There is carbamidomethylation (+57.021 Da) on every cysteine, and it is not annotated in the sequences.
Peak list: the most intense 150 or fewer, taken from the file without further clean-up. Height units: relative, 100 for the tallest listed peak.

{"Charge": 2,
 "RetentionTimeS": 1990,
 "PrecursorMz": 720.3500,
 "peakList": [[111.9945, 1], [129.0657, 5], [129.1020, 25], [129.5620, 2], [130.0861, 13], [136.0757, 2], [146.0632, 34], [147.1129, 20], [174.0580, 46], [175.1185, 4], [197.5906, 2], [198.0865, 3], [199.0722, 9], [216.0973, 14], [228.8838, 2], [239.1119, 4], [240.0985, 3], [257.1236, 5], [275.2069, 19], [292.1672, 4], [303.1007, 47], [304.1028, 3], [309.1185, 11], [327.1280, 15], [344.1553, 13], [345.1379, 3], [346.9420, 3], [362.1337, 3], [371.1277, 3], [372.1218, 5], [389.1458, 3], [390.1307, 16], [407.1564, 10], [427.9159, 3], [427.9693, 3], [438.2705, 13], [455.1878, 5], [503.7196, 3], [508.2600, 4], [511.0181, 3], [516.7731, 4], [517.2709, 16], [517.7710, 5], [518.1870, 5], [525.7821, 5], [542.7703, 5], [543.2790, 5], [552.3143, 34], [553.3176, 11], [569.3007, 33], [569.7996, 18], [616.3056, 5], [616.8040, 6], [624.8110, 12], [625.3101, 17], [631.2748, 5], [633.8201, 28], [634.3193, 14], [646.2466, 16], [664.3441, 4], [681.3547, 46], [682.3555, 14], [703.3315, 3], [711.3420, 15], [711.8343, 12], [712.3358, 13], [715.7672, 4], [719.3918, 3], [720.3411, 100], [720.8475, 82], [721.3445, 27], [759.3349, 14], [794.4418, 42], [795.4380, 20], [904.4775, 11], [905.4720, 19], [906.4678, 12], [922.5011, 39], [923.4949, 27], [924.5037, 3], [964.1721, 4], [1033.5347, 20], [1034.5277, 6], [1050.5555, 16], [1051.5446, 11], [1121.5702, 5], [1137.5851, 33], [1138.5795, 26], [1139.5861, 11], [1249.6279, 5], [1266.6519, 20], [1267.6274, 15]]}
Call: (carb)-MQSQQLENYKK
Estimated probability: 99%
Modified residues: carbamylation on the N-terminus
Formula: C60H98N18O21S
Monoisotopic mass: 1438.6875 Da
Mass error: -1.4 ppm
Bond coverage: 9 of 10
Organism: Homo sapiens
Precursor neutral mass: 1438.685 Da
Fragment matches:
- y1-H2O, 129.1020
- y1-NH3, 130.0861
- Imm-Y, 136.0757
- y1, 147.1129
- int(QS-H2O), 198.0865
- int(QS), 216.0973
- int(QQ), 257.1236
- y2, 275.2069
- int(YK), 292.1672
- int(QSQ), 344.1553
- int(ENY-H2O), 389.1458
- int(ENY), 407.1564
- y3, 438.2705
- y8-H2O 2+, 516.7731
- y8-NH3 2+, 517.2709
- y8-NH3 2+ iso1, 517.7710
- y8 2+, 525.7821
- y4, 552.3143
- y4 iso1, 553.3176
- y9 2+, 569.3007
- y9 2+ iso1, 569.7996
- y10-NH3 2+, 624.8110
- y10-NH3 2+ iso1, 625.3101
- y5, 681.3547
- y5 iso1, 682.3555
- prec-H2O 2+, 711.3420
- prec-NH3 2+, 711.8343
- prec-NH3 2+ iso1, 712.3358
- b6, 759.3349
- y6, 794.4418
- y6 iso1, 795.4380
- y7-H2O, 904.4775
- y7-NH3, 905.4720
- y7-NH3 iso1, 906.4678
- y7, 922.5011
- y8-NH3, 1033.5347
- y8, 1050.5555
- y9, 1137.5851
- y9 iso1, 1138.5795
- y9 iso2, 1139.5861

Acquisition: Sample source (organism): Homo sapiens. The fragments were produced by HCD.